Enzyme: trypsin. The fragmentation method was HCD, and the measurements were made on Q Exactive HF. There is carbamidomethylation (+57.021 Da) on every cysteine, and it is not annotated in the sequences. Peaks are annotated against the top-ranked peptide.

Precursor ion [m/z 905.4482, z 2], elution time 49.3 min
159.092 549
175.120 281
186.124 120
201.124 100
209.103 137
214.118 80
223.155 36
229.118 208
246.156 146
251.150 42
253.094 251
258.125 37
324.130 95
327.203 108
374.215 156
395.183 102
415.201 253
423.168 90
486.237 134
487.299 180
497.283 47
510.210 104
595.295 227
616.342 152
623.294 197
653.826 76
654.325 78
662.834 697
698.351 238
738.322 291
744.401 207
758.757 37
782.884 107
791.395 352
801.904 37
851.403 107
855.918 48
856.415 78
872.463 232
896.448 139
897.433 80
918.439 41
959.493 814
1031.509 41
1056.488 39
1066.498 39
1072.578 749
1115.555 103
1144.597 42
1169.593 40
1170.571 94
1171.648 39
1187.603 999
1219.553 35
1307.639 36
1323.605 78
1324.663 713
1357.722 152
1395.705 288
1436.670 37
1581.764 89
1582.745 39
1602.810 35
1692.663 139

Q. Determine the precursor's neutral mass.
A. 1808.882 Da, calculated as (m/z − 1.00728) × 2.

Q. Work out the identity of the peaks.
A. {"175.120": "y_1 +R", "246.156": "y_2 +A", "374.215": "y_3 +Q", "487.299": "y_4 +L", "616.342": "y_5 +E", "744.401": "y_6 +Q", "872.463": "y_7 +Q", "959.493": "y_8 +S", "1072.578": "y_9 +L", "1187.603": "y_10 +D", "1324.663": "y_11 +H", "662.834": "y_11^2", "1395.705": "y_12 +A", "698.351": "y_12^2", "1581.764": "y_13 +W", "791.395": "y_13^2", "855.918": "y_14^2 +E", "229.118": "b_2 +VE", "415.201": "b_3 +W", "486.237": "b_4 +A", "623.294": "b_5 +H", "738.322": "b_6 +D", "851.403": "b_7 +L", "1066.498": "b_9 +SQ", "1323.605": "b_11 +QE", "1436.670": "b_12 +L", "782.884": "b_13^2 +Q", "1169.593": "y_10-H2O", "1170.571": "y_10-NH3", "1307.639": "y_11-NH3", "653.826": "y_11-H2O^2", "654.325": "y_11-NH3^2", "201.124": "a_2", "896.448": "prec-H2O^2", "209.103": "AH internal", "253.094": "HD internal", "258.125": "WA internal", "324.130": "AHD internal", "395.183": "WAH internal", "510.210": "WAHD internal", "159.092": "imm(W)", "856.415": "y_14^2 13C"}

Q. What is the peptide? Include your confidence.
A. VEWAHDLSQQELQAR (very high, 99%)

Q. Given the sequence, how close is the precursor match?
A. The calculated m/z is 905.4476, so the error is +0.7 ppm.

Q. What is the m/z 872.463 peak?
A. The signal at m/z 872.463 corresponds to y_7, namely the last 7 residues (QQELQAR), charge 1+.